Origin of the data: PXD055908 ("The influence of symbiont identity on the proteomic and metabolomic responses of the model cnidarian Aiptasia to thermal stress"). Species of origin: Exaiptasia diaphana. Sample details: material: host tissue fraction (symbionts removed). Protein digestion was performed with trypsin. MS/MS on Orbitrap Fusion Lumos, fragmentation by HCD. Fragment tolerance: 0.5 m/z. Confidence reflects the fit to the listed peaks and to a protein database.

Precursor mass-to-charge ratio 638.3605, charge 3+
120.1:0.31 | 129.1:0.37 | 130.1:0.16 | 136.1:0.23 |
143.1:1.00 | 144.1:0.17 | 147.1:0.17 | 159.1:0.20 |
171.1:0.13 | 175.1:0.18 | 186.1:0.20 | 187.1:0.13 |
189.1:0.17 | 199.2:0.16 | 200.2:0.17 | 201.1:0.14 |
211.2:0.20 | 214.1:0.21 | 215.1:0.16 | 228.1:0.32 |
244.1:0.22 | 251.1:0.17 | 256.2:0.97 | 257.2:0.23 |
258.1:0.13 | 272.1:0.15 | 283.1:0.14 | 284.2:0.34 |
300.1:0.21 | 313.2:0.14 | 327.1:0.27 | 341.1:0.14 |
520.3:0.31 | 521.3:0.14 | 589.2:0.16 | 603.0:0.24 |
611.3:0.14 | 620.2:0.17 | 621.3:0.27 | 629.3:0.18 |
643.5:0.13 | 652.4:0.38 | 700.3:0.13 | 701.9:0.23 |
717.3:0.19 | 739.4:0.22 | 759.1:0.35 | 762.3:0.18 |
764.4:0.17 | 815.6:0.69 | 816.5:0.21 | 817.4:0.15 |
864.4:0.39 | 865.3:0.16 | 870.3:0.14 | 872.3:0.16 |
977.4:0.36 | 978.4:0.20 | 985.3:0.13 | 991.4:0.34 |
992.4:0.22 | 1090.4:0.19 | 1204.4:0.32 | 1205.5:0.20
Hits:
1. [+57.0215]-LIINVVNVNDNKPTFR | leaning, 80%
Precursor neutral mass: 1912.060 Da
Assignments: 120.1 imm(F), 143.1 a1, 171.1 b1, 175.1 y1, 256.2 a2, 284.2 b2, 520.3 y4, 521.3 y4 13C, 603.0 y10++, 652.4 y11++, 701.9 y12++, 759.1 y13++, 762.3 y6, 815.6 y14++, 870.3 b15++, 872.3 y15++, 991.4 y8, 992.4 y8 13C, 1090.4 y9, 1204.4 y10, 1205.5 y10 13C